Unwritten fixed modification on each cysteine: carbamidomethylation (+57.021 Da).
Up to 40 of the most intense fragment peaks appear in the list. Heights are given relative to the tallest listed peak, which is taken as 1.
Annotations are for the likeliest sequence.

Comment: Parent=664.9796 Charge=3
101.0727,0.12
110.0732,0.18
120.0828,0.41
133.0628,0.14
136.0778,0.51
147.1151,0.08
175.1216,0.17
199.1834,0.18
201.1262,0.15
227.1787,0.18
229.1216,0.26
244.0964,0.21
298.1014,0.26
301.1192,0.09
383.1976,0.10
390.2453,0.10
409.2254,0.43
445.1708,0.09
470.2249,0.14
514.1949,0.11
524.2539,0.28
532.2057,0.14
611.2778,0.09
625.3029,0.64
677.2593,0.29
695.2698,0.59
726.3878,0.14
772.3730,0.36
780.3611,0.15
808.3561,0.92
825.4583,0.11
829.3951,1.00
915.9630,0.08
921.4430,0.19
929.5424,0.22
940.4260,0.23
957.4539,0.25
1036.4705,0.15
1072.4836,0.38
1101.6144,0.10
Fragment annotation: 101.07 (immonium Q) | 110.07 (immonium H) | 120.08 (immonium F) | 136.08 (immonium Y) | 175.12 (y1) | 199.18 (int(LL-CO)) | 201.13 (int(LD-CO)) | 227.18 (int(LL)) | 229.12 (int(LD)) | 244.10 (int(DQ)) | 298.10 (b2) | 301.12 (int(DQG)) | 390.25 (int(YLL)) | 409.23 (y3) | 445.17 (b3) | 470.22 (y8-H2O++) | 514.19 (b4-H2O) | 524.25 (y4) | 532.21 (b4) | 611.28 (b10++) | 625.30 (y5) | 677.26 (b5-H2O) | 695.27 (b5) | 772.37 (y6) | 780.36 (a6) | 808.36 (b6) | 829.40 (y7) | 921.44 (b7) | 940.43 (y8-NH3) | 957.45 (y8) | 1036.47 (b8) | 1072.48 (y9)
Interpretation: HCFSYLLDQGFTDSFR
Match confidence: almost certain, 99%
Next best: none in contention
Modified residues: only the fixed ones | Elemental formula: C90H125N23O27S | Calculated monoisotopic mass: 1991.8836 Da | Precursor mass error: +16.7 ppm | Backbone bonds with an ion: 13 of 15 | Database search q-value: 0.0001 | Source protein: Apurinic/apyrimidinic endonuclease (xth, A0A1D2LXK3) | Taxon: Brochothrix thermosphacta | Precursor neutral mass: 1991.917 Da

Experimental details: Sample details: material: bacterial cells; medium: meat simulation medium; time: exponential growth phase. Proteins were cut into peptides with trypsin. Mass spectrometer Q Exactive HF-X, fragmentation HCD.